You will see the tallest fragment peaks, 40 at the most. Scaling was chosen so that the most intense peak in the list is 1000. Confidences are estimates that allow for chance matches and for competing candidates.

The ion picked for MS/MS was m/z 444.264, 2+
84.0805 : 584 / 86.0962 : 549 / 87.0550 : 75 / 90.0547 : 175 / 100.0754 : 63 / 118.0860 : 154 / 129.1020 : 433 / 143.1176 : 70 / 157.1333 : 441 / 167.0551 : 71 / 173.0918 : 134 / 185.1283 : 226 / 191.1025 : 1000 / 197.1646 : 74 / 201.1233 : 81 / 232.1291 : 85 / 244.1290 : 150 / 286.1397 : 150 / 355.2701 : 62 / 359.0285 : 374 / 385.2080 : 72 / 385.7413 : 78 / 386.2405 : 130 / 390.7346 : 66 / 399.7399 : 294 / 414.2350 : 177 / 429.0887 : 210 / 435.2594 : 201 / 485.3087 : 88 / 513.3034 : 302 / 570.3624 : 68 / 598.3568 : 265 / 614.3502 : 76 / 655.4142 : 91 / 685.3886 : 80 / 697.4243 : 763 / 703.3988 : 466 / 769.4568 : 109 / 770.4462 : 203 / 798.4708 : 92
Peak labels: {"191.1025": "y(2)", "697.4243": "b(7)", "84.0805": "imm(K-NH3)", "86.0962": "imm(L/I)", "703.3988": "y(7)", "157.1333": "a(2)", "399.7399": "b(8)²⁺", "598.3568": "b(6)", "185.1283": "b(2)", "435.2594": "prec-H2O²⁺", "414.2350": "int(IKDG)", "90.0547": "y(1)", "244.1290": "int(KD)", "286.1397": "int(DGI)", "173.0918": "y(2)-H2O", "798.4708": "b(8)", "201.1233": "int(VT)", "685.3886": "y(7)-H2O", "385.2080": "int(DGIV)", "570.3624": "a(6)", "390.7346": "b(8)-H2O²⁺"}
Sequence: AIKDGIVTA, 99%
Modifications: none
Formula: C39H70N10O13
Calculated mass: 886.5124 Da
Matched intensity: 69%
Cleavages seen: 4 of 8
Protein: Teneurin-1 (TENM1, Q9UKZ4)
Residues: 2529-2537
Organism: Homo sapiens
Residues the ladder does not order: A1-I2, K3-I6

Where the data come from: The sample comes from Homo sapiens. Conditions of this sample: run type: fraction series; strain: SK-N-MC expressing HLA-A*02:01; material: cells; health: Ewing sarcoma; treatment: interferon gamma; dose: 100 IU/mL; time: 24 h; extract: HLA class I peptides (bb7.2 immunoprecipitation); fraction: 3. There was no protease digestion in this experiment. Instrument used: Orbitrap Fusion. Fragmentation used: HCD.